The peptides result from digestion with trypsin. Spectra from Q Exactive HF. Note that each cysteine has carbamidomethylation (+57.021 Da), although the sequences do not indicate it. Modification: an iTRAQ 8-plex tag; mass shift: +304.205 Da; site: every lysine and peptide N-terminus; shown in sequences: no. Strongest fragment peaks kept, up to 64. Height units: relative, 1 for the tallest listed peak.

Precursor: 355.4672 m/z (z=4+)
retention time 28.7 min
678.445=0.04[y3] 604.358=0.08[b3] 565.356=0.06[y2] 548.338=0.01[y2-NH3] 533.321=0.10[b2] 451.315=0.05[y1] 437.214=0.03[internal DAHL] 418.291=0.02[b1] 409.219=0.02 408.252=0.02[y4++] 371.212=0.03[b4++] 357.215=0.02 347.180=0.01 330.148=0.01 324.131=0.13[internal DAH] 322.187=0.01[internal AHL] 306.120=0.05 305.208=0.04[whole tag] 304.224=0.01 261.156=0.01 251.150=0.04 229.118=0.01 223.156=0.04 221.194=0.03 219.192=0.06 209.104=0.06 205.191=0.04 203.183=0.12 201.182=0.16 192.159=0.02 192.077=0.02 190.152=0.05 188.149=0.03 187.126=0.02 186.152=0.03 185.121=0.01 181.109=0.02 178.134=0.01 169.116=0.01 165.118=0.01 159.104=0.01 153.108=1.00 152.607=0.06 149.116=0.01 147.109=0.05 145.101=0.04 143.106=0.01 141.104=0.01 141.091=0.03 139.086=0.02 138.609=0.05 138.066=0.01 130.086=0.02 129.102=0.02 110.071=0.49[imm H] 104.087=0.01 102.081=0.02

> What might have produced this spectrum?
1) IDAHLNK: 99%